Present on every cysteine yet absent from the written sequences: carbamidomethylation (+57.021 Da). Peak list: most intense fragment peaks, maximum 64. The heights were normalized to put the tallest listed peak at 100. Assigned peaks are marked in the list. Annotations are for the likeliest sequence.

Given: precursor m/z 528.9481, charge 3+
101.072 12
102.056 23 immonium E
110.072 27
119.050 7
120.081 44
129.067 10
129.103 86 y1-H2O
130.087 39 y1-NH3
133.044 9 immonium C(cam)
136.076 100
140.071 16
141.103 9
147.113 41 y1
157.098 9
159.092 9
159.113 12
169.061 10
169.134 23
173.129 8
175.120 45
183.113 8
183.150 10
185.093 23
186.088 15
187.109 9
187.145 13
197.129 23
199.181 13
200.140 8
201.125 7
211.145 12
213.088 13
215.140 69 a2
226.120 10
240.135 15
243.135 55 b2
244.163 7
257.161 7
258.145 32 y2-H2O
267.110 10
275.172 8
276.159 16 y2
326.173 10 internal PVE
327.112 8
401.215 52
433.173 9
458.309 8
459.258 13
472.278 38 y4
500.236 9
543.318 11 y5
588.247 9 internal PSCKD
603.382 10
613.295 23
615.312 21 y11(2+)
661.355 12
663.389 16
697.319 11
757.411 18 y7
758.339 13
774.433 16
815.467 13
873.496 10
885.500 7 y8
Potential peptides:
1. IEIPSCKDVAPVEK, probability 99%
Mods: only the fixed ones; Matched intensity: 38%; Cleavages seen: 8 of 13; Taxon: Homo sapiens

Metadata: organism=Homo sapiens. Recorded for this sample: material: primary fibroblasts; treatment: untreated control; extract: nuclear protein fraction; method: LC-MS/MS Q Exactive, data-dependent, label-free. The protein sample was treated with trypsin for digestion. Precursors were fragmented using HCD.